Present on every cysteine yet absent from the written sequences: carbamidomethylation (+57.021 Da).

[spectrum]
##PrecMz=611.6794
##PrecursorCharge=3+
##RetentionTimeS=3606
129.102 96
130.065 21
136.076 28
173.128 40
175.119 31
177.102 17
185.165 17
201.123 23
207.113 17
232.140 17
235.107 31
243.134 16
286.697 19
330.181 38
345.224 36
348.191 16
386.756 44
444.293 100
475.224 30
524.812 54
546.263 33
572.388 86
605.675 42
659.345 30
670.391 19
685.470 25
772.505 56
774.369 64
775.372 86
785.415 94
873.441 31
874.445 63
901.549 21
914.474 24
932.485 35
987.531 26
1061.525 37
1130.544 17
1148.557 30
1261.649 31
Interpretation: TRLGLEDFESLKVIGR - 99%
PTMs: none
Elemental formula: C81H137N23O25
Share of listed intensity explained: 58%
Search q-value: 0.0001
Protein's organism: Homo sapiens
Observed mass: 1832.016 Da
Residues the ladder does not order: T1-E6
Fragment ions: y(4) (444.293), b(7) (785.415), y(5) (572.388), y(7) (772.505), y(9)(2+) (524.812), y(7)(2+) (386.756), precursor-H2O(3+) (605.675), int(SL-CO) (173.128), b(9) (1061.525), y(3) (345.224), b(8) (932.485), b(11) (1261.649), y(1) (175.119), b(10) (1148.557), y(6) (685.470), b(8)-H2O (914.474), int(SL) (201.123), y(8) (901.549), b(6) (670.391), y(5)(2+) (286.697), y(2) (232.140), b(10)-H2O (1130.544), int(LE) (243.134)

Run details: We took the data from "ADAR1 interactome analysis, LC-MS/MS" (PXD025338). Origin (species): Homo sapiens. Recorded for this sample: strain: HEK-293T; material: cells. Enzymatic digestion was performed using trypsin. Which instrument and fragmentation? Q Exactive and HCD.